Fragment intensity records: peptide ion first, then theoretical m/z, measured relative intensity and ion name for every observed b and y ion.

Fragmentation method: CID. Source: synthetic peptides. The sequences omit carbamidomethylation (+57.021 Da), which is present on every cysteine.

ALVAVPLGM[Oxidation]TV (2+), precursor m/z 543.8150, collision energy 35
185.128 <0.02> = b2
219.134 <0.01> = y2
284.197 <0.03> = b3
355.234 <0.12> = b4
366.169 <0.01> = y3
423.191 <0.02> = y4
454.302 <0.74> = b5
536.275 <0.01> = y5
551.355 <0.01> = b6
633.328 <1.00> = y6
664.439 <0.03> = b7
721.461 <0.01> = b8
732.396 <0.08> = y7
803.433 <0.04> = y8
868.496 <0.04> = b9
902.502 <0.01> = y9
969.544 <0.02> = b10
1015.586 <0.01> = y10

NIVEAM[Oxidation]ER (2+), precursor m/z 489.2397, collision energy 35
175.119 <0.02> = y1
228.134 <0.33> = b2
304.162 <0.02> = y2
326.142 <0.01> = y5^2+
327.203 <0.20> = b3
375.676 <0.07> = y6^2+
432.218 <0.04> = y7^2+
451.197 <0.05> = y3
456.245 <0.08> = b4
522.234 <0.13> = y4
527.282 <0.02> = b5
651.277 <0.36> = y5
674.318 <0.01> = b6
750.345 <1.00> = y6
803.360 <0.01> = b7
863.429 <0.01> = y7

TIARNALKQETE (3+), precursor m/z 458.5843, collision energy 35
148.060 <0.03> = y1
215.139 <0.07> = b2
221.642 <0.01> = b4^2+
249.108 <0.01> = y2
278.664 <0.01> = b5^2+
286.176 <0.01> = b3
314.182 <0.02> = b6^2+
317.656 <0.01> = y5^2+
370.724 <0.02> = b7^2+
374.198 <0.01> = y6^2+
378.151 <0.01> = y3
409.716 <0.05> = y7^2+
434.772 <0.01> = b8^2+
442.277 <0.01> = b4
466.738 <0.01> = y8^2+
498.801 <0.01> = b9^2+
506.209 <0.01> = y4
544.788 <0.01> = y9^2+
556.320 <0.01> = b5
563.322 <0.05> = b10^2+
580.307 <1.00> = y10^2+
613.846 <0.16> = b11^2+
627.357 <0.02> = b6
634.304 <0.05> = y5
636.849 <0.01> = y11^2+
740.441 <0.03> = b7
747.388 <0.01> = y6
818.425 <0.01> = y7
868.536 <0.01> = b8
932.468 <0.01> = y8
996.595 <0.01> = b9

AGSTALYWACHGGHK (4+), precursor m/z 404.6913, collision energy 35
129.066 <0.08> = b2
147.113 <0.07> = y1
171.100 <0.02> = y3^2+
179.096 <0.01> = y5^3+
216.098 <0.03> = b3
232.440 <0.03> = y6^3+
256.119 <0.02> = y7^3+
268.140 <0.02> = y5^2+
284.172 <0.01> = y2
317.146 <0.02> = b4
318.145 <0.32> = y8^3+
341.193 <0.05> = y3
348.156 <0.11> = y6^2+
372.500 <0.56> = y9^3+
383.674 <0.36> = y7^2+
388.183 <0.29> = b5
398.215 <0.15> = y4
410.194 <0.02> = y10^3+
433.873 <0.01> = y11^3+
467.556 <0.10> = y12^3+
476.714 <0.94> = y8^2+
490.551 <0.06> = b14^3+
496.566 <0.10> = y13^3+
501.267 <0.44> = b6
515.574 <0.06> = y14^3+
535.274 <0.05> = y5
558.246 <1.00> = y9^2+
614.788 <0.06> = y10^2+
638.282 <0.01> = b12^2+
650.306 <0.04> = y11^2+
664.330 <0.05> = b7
695.304 <0.02> = y6
735.323 <0.01> = b14^2+
766.341 <0.01> = y7
850.409 <0.01> = b8

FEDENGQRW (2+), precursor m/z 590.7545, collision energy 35
205.097 <0.10> = y1
277.118 <0.40> = b2
330.664 <0.01> = y5^2+
361.198 <0.31> = y2
392.145 <0.19> = b3
395.186 <0.01> = y6^2+
452.699 <0.02> = y7^2+
488.710 <0.33> = b8^2+
489.257 <0.33> = y3
517.220 <0.03> = y8^2+
521.188 <0.13> = b4
546.278 <0.37> = y4
635.231 <0.09> = b5
660.321 <0.42> = y5
692.252 <0.03> = b6
789.364 <0.20> = y6
820.311 <0.05> = b7
904.391 <1.00> = y7
976.412 <0.26> = b8
1033.433 <0.05> = y8

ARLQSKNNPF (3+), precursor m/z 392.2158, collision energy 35
166.086 <0.06> = y1
171.118 <0.01> = b3^2+
228.146 <0.02> = b2
235.148 <0.03> = b4^2+
263.139 <0.50> = y2
278.664 <0.03> = b5^2+
310.164 <0.02> = y5^2+
341.230 <0.05> = b3
342.711 <0.10> = b6^2+
353.680 <0.02> = y6^2+
377.182 <0.42> = y3
399.733 <0.02> = b7^2+
417.709 <0.01> = y7^2+
456.754 <1.00> = b8^2+
469.288 <0.03> = b4
474.251 <0.02> = y8^2+
491.225 <0.02> = y4
505.281 <0.16> = b9^2+
552.301 <0.01> = y9^2+
556.320 <0.01> = b5
619.320 <0.02> = y5
684.415 <0.01> = b6
706.352 <0.03> = y6
912.501 <0.01> = b8

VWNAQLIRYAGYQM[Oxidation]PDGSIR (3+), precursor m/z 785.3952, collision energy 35
274.145 <0.01> = y5^2+
286.155 <0.05> = b2
288.203 <0.03> = y2
322.672 <0.03> = y6^2+
375.235 <0.01> = y3
396.189 <0.03> = y7^2+
400.198 <0.03> = b3
432.257 <0.12> = y4
460.219 <0.09> = y8^2+
471.235 <0.03> = b4
491.285 <0.03> = b8^2+
541.750 <0.07> = y9^2+
547.283 <0.02> = y5
570.261 <0.10> = y10^2+
572.817 <0.10> = b9^2+
599.294 <0.03> = b5
605.780 <0.01> = y11^2+
608.335 <0.17> = b10^2+
636.846 <0.19> = b11^2+
644.336 <0.87> = y6
687.311 <0.03> = y12^2+
712.378 <0.06> = b6
718.378 <0.31> = b12^2+
765.362 <0.18> = y13^2+
791.372 <0.07> = y7
821.904 <0.14> = y14^2+
825.462 <0.06> = b7
855.925 <1.00> = b14^2+
878.446 <0.08> = y15^2+
904.451 <0.01> = b15^2+
919.430 <0.23> = y8
942.475 <0.10> = y16^2+
961.965 <0.03> = b16^2+
977.994 <0.24> = y17^2+
981.563 <0.06> = b8
1033.991 <0.08> = b18^2+
1082.494 <0.08> = y9
1139.515 <0.24> = y10
1144.626 <0.04> = b9
1210.552 <0.01> = y11
1215.663 <0.18> = b10
1272.685 <0.09> = b11
1373.615 <0.01> = y12
1435.748 <0.07> = b12
1563.807 <0.02> = b13
1710.842 <0.01> = b14

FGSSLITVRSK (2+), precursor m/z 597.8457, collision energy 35
205.097 <0.05> = b2
234.145 <0.04> = y2
292.129 <0.05> = b3
352.227 <0.02> = y6^2+
379.161 <0.02> = b4
390.246 <0.17> = y3
408.769 <0.03> = y7^2+
452.285 <0.12> = y8^2+
481.277 <0.01> = b9^2+
489.314 <0.22> = y4
492.245 <0.12> = b5
495.801 <0.28> = y9^2+
524.311 <0.26> = y10^2+
524.793 <0.26> = b10^2+
590.362 <0.95> = y5
605.329 <0.02> = b6
703.446 <1.00> = y6
706.377 <0.02> = b7
805.445 <0.01> = b8
816.530 <0.23> = y7
903.562 <0.12> = y8
961.547 <0.11> = b9
990.594 <0.05> = y9
1047.616 <0.03> = y10
1048.579 <0.06> = b10

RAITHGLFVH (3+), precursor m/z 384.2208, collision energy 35
156.077 <0.38> = y1
171.118 <0.01> = b3^2+
228.146 <0.01> = b2
255.145 <0.04> = y2
286.663 <0.01> = y5^2+
290.172 <0.27> = b5^2+
318.682 <0.34> = b6^2+
341.230 <0.07> = b3
355.193 <0.19> = y6^2+
375.224 <0.20> = b7^2+
402.214 <0.08> = y3
405.716 <0.02> = y7^2+
442.277 <0.32> = b4
448.759 <1.00> = b8^2+
462.259 <0.02> = y8^2+
498.293 <0.19> = b9^2+
515.298 <0.07> = y4
572.319 <0.49> = y5
579.336 <0.03> = b5
636.358 <0.02> = b6
709.378 <0.02> = y6
749.442 <0.03> = b7
810.426 <0.01> = y7
896.510 <0.02> = b8
923.510 <0.01> = y8
994.547 <0.01> = y9
995.578 <0.01> = b9

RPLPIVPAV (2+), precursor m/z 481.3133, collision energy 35
189.123 <0.01> = y2
254.161 <0.01> = b2
286.176 <0.72> = y3
289.195 <0.01> = b5^2+
338.729 <0.01> = b6^2+
367.245 <0.01> = b3
385.245 <0.02> = y4
387.255 <0.09> = b7^2+
422.774 <0.14> = b8^2+
577.382 <0.02> = b5
595.381 <0.01> = y6
676.450 <1.00> = b6
708.465 <0.01> = y7
773.503 <0.01> = b7
844.540 <0.05> = b8

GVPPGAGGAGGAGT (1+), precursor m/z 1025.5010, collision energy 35
362.167 <0.01> = y5
433.204 <0.01> = y6
479.261 <0.01> = b6
490.226 <0.01> = y7
536.283 <0.01> = b7
547.247 <0.01> = y8
593.304 <0.01> = b8
618.284 <0.01> = y9
664.341 <0.01> = b9
675.306 <0.01> = y10
721.363 <0.01> = b10
772.358 <0.01> = y11
778.384 <0.01> = b11
849.421 <0.05> = b12
869.411 <1.00> = y12
906.443 <0.02> = b13
968.480 <0.01> = y13

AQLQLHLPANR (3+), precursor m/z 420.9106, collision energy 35
175.119 <0.01> = y1
200.103 <0.11> = b2
229.130 <0.01> = y4^2+
285.672 <0.01> = y5^2+
289.162 <0.04> = y2
313.187 <0.02> = b3
346.198 <0.02> = b6^2+
354.201 <0.02> = y6^2+
360.199 <0.01> = y3
402.740 <0.03> = b7^2+
410.743 <0.03> = y7^2+
441.246 <0.01> = b4
451.266 <0.04> = b8^2+
457.252 <0.08> = y4
474.772 <0.08> = y8^2+
486.785 <0.01> = b9^2+
531.314 <1.00> = y9^2+
554.330 <0.01> = b5
570.336 <0.01> = y5
595.344 <0.02> = y10^2+
691.389 <0.01> = b6
707.395 <0.01> = y6
804.473 <0.01> = b7
820.479 <0.01> = y7

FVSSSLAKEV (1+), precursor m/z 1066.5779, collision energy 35
334.176 <0.01> = b3
375.224 <0.04> = y3
421.208 <0.01> = b4
446.261 <0.07> = y4
508.240 <0.01> = b5
559.345 <0.02> = y5
621.324 <0.06> = b6
646.377 <0.04> = y6
692.361 <0.14> = b7
733.409 <0.04> = y7
820.441 <0.23> = y8
820.456 <0.23> = b8
919.509 <0.01> = y9
949.499 <1.00> = b9

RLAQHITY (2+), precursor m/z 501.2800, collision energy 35
182.081 <0.14> = y1
235.148 <0.01> = b4^2+
270.192 <0.01> = b2
283.129 <0.36> = y2
303.677 <0.33> = b5^2+
331.169 <0.01> = y5^2+
341.230 <0.01> = b3
360.219 <0.46> = b6^2+
366.687 <0.01> = y6^2+
396.213 <0.04> = y3
410.743 <1.00> = b7^2+
469.288 <0.16> = b4
533.272 <0.04> = y4
606.347 <0.34> = b5
661.330 <0.01> = y5
719.431 <0.53> = b6
732.367 <0.01> = y6
820.479 <0.05> = b7
845.452 <0.01> = y7